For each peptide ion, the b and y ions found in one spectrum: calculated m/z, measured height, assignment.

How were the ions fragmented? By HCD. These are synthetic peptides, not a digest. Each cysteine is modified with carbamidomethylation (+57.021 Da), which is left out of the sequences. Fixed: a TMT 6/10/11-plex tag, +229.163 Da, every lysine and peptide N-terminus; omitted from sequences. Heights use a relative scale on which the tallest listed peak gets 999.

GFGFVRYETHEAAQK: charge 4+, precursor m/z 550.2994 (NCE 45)
252.671|10 y2++;
287.192|130 b1;
376.276|999 y1;
434.260|110 b2;
447.263|280 b6++;
475.249|30 b10+++;
491.282|270 b3;
504.334|420 y2;
518.263|40 b11+++;
528.795|60 b7++;
575.371|390 y3;
593.316|819 b8++;
638.350|380 b4;
643.840|599 b9++;
646.409|270 y4;
712.370|140 b10++;
737.418|130 b5;
775.451|70 y5;
776.891|60 b11++;
912.510|20 y6;
956.499|20 y14++;
1185.625|30 b8;
1286.673|20 b9

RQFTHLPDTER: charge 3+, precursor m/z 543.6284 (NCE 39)
175.119|410 y1;
193.639|30 b1++;
257.669|30 b2++;
304.162|20 y2;
309.148|100 y5++;
331.203|20 b3++;
381.727|70 b4++;
386.271|30 b1;
405.209|599 y3;
434.220|20 y7++;
450.256|789 b5++;
506.798|320 b6++;
514.330|10 b2;
520.236|80 y4;
555.325|10 b7++;
558.278|50 y9++;
612.838|260 b8++;
617.289|999 y5;
661.398|20 b3;
663.362|30 b9++;
727.883|80 b10++;
730.373|180 y6;
762.446|70 b4;
867.432|70 y7;
899.505|120 b5;
968.480|10 y8;
1012.589|20 b6

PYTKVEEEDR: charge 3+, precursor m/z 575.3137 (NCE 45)
175.119|999 y1;
290.146|320 y2;
327.223|10 b1;
419.188|120 y3;
474.800|160 b4++;
490.286|110 b2;
524.334|80 b5++;
548.231|130 y4;
567.304|20 y7++;
588.855|100 b6++;
591.334|80 b3;
617.827|20 y8++;
653.376|30 b7++;
677.274|60 y5;
699.359|20 y9++;
775.411|40 b9++;
776.342|70 y6;
1133.600|20 y7;
1234.648|20 y8;
1397.711|40 y9

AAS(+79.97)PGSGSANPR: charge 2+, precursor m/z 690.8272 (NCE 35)
175.119|60 y1;
272.172|220 y2;
301.207|250 b1;
372.244|240 b2;
386.215|40 y3;
539.243|40 b3;
544.284|30 y5;
601.305|90 y6;
688.337|50 y7;
842.411|999 y9;
1109.483|50 b10

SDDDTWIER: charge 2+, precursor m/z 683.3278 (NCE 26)
175.119|588 y1;
432.229|294 b2;
547.256|411 b3;
662.283|999 b4;
704.373|940 y5;
763.331|235 b5;
819.400|353 y6;
934.427|176 y7;
949.410|353 b6;
1062.494|176 b7;
1191.537|353 b8

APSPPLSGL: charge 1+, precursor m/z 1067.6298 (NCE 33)
301.207|300 b1;
398.260|60 b2;
485.292|320 b3;
486.292|80 y5;
582.345|10 b4;
583.345|999 y6;
670.377|30 y7;
767.430|150 y8;
792.482|90 b6;
879.514|80 b7;
936.535|30 b8

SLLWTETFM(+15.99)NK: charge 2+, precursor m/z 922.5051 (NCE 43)
317.202|869 b1;
376.276|270 y1;
430.286|999 b2;
490.319|220 y2;
543.370|749 b3;
729.450|200 b4;
830.497|130 b5;
959.540|130 b6;
1060.588|60 b7

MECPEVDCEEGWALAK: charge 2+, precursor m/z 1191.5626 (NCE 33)
361.211|440 b1;
376.276|999 y1;
447.313|839 y2;
490.253|789 b2;
560.397|629 y3;
631.434|569 y4;
650.284|899 b3;
747.337|30 b4;
817.513|150 y5;
866.924|50 y13++;
874.535|410 y6;
876.379|500 b5;
946.940|30 y14++;
975.448|350 b6;
1003.577|190 y7;
1090.475|609 b7;
1132.620|70 y8;
1250.505|80 b8;
1292.651|330 y9;
1379.548|80 b9;
1407.678|190 y10;
1506.746|70 y11;
1508.590|110 b10;
1565.612|90 b11;
1732.841|110 y13;
1751.691|30 b12;
1822.728|40 b13;
1935.812|20 b14

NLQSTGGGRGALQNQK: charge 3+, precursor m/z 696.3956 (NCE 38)
344.213|999 b1;
373.722|30 y4++;
376.276|629 y1;
457.297|519 b2;
504.334|270 y2;
550.804|310 b9++;
579.315|60 b10++;
585.356|549 b3;
600.854|110 y9++;
614.833|80 b11++;
618.377|519 y3;
629.365|70 y10++;
657.876|240 y11++;
671.375|110 b12++;
672.388|260 b4;
708.399|210 y12++;
735.405|110 b13++;
746.436|340 y4;
751.915|519 y13++;
773.435|150 b5;
792.426|120 b14++;
815.945|400 y14++;
830.457|100 b6;
856.456|120 b15++;
859.520|150 y5;
872.487|340 y15++;
887.478|70 b7;
944.500|120 b8;
987.578|210 y7;
1100.601|20 b9;
1157.622|30 b10